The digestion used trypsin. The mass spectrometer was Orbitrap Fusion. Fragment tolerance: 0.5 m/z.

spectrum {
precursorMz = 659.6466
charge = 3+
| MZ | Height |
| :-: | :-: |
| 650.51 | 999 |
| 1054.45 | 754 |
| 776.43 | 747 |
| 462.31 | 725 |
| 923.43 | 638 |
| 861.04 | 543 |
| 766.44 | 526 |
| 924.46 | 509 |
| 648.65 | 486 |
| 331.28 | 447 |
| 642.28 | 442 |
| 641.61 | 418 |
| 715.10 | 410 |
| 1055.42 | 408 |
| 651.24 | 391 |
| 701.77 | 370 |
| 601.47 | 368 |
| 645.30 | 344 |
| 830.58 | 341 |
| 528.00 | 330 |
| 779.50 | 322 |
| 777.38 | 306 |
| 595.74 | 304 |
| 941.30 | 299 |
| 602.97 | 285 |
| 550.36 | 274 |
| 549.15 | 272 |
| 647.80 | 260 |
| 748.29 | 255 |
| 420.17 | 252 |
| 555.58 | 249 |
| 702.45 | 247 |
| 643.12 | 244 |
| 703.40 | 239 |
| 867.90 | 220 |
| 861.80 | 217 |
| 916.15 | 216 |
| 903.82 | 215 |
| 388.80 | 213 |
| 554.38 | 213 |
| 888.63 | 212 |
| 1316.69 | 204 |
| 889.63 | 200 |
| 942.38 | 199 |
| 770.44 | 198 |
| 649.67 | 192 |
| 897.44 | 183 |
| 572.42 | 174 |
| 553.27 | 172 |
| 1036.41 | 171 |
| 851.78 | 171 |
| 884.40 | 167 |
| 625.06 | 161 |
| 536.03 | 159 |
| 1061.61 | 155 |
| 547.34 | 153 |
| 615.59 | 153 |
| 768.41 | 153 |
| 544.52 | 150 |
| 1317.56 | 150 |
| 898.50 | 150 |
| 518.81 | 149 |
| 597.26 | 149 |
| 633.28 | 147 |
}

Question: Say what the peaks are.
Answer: 331.28 = y_6(2+) | 776.43 = y_7 | 388.80 = y_7(2+) | 923.43 = y_8 | 715.10 = y_13(2+) | 779.50 = y_14(2+) | 861.04 = y_15(2+) | 420.17 = b_5 | 549.15 = b_6 | 884.40 = b_9 | 941.30 = b_10 | 1054.45 = b_11 | 528.00 = b_11(2+) | 601.47 = b_12(2+) | 1316.69 = b_13 | 916.15 = b_18(2+) | 462.31 = b_10-H2O(2+) or y_8(2+) | 518.81 = y_9(2+) or b_11-H2O(2+) | 547.34 = y_10(2+) or y_5-NH3 | 1036.41 = y_9 or b_11-H2O | 777.38 = y_7+i | 942.38 = b_10+i | 1055.42 = b_11+i | 1317.56 = b_13+i

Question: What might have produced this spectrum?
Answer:
- GGAAYETSFGIFDPSTQTK 99%

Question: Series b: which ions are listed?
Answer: b5, b6, b9, b10, b11, b12, b13 and b18.

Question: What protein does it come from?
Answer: Uncharacterized protein (KP509_32G025300, A0A8T2QU10), residues 319 to 337.